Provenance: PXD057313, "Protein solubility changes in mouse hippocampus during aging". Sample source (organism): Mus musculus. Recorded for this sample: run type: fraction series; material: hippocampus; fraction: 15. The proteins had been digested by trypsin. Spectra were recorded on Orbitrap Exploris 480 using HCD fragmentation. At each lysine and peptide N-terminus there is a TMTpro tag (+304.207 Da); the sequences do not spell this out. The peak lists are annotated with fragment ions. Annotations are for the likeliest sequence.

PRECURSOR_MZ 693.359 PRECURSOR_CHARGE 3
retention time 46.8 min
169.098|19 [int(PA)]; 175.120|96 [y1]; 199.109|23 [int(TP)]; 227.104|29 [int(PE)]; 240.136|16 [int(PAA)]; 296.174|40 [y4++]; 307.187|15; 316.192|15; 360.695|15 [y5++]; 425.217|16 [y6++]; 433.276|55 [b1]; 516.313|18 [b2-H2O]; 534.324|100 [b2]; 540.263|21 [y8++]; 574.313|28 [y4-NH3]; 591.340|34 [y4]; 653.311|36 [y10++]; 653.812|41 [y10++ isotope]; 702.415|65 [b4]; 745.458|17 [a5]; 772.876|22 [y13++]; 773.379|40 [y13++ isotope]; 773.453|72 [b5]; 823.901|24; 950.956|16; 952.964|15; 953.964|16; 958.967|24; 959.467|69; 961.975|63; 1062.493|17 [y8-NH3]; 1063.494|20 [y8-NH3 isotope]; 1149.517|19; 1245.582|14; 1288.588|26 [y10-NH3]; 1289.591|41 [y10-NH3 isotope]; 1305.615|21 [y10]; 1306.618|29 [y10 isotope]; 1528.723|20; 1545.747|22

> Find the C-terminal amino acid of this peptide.
That is arginine (R).

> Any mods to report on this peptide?
No modification to report.

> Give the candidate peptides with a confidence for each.
QTPAAPETEEEPYRR
P(correct): 99%

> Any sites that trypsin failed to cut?
1, after R14.

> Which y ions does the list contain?
y1, y4, y5, y6, y8, y10 and y13.

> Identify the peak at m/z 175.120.
At m/z 175.120: y1, corresponding to the last residue (R), charge 1+.

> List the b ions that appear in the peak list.
b1, b2, b4 and b5.